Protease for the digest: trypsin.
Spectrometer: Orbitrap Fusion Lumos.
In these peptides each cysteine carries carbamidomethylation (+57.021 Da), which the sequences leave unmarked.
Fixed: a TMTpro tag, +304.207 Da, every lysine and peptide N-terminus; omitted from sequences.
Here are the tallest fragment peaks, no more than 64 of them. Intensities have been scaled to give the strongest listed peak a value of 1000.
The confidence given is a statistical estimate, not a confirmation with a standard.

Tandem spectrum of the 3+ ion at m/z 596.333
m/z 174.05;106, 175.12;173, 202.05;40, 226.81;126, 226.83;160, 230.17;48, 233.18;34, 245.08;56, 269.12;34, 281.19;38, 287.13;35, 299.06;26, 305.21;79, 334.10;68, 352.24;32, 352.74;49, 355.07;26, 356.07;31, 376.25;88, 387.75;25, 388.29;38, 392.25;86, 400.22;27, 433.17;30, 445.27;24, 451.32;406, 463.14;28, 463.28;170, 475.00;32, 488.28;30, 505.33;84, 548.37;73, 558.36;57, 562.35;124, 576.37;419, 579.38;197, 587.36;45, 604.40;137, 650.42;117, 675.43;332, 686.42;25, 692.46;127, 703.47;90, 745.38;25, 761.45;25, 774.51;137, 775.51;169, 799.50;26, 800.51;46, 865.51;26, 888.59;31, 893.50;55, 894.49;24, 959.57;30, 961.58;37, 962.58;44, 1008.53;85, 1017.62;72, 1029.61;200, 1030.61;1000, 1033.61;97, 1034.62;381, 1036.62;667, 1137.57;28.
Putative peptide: ASLVW(diox)DEAQK
P(correct): 0.90
Chemical formula: C67[13C]14H129N15[15N]4O25 | Theoretical neutral mass: 1785.9758 Da | Intensity explained: 33% | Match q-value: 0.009 | Precursor neutral mass: 1785.977 Da
Ions assigned: b3 (576.37), y1 (451.32), b4 (675.43), y2 (579.38), b2 (463.28), y2-NH3 (562.35), y3 (650.42), b1 (376.25), b6 (1008.53), cleaved tag (305.21), a3 (548.37), b3-H2O (558.36), b5 (893.50), int VW(diox)D (433.17), int W(diox)DE (463.14), b7 (1137.57), a5 (865.51), y4-H2O (761.45), y5 (894.49), b2-H2O (445.27)